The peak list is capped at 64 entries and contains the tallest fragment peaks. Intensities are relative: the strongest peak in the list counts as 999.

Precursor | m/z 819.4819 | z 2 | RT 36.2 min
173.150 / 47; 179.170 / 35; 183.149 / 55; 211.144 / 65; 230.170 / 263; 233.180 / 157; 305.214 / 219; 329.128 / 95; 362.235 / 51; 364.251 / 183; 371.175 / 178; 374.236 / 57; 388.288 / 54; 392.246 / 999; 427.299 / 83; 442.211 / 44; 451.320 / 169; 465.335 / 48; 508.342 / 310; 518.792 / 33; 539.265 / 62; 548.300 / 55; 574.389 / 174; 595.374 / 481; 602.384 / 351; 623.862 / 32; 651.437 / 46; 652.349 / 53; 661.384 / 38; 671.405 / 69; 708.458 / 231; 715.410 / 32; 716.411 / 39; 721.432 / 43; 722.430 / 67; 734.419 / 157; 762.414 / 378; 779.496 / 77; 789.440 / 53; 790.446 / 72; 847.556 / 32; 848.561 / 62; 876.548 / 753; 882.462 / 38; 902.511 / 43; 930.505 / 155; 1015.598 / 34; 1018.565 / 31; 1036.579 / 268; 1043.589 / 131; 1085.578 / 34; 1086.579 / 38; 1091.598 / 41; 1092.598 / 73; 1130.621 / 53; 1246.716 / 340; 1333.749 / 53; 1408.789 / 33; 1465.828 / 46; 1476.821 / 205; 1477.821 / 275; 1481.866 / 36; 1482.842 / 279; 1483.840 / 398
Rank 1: [+304.2071]-SPIC[+57.0215]PALSGK[+304.2071], 99%
Formula: C60[13C]14H126N14[15N]4O20S; Precursor error: +1.5 ppm; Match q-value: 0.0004; From protein: NAD-dependent protein deacylase sirtuin-5, mitochondrial (SIRT5, Q9NXA8); Taxon: Homo sapiens
Peaks accounted for: 451.320 = y1, 508.342 = y2, 595.374 = y3, 708.458 = y4, 779.496 = y5, 876.548 = y6, 1036.579 = y7, 518.792 = y7^2, 1246.716 = y9, 623.862 = y9^2, 392.246 = b1, 602.384 = b3, 762.414 = b4, 930.505 = b6, 1043.589 = b7, 1130.621 = b8, 1018.565 = y7-H2O, 364.251 = a1, 574.389 = a3, 734.419 = a4, 902.511 = a6, 1015.598 = a7, 183.149 = internal-PI-CO, 211.144 = internal-PI, 329.128 = internal-C[+57.0215]PA, 371.175 = internal-PIC[+57.0215], 442.211 = internal-IC[+57.0215]PA, 539.265 = internal-PIC[+57.0215]PA, 652.349 = internal-PIC[+57.0215]PAL, 305.214 = cleaved tag

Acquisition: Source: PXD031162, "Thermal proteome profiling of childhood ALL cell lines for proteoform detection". The sample derives from Homo sapiens. The sample: material: cells; health: childhood B cell precursor acute lymphoblastic leukemia; extract: soluble protein after heat treatment; fraction: 56. The proteins were cleaved with trypsin. Instrument: Q Exactive HF, HCD.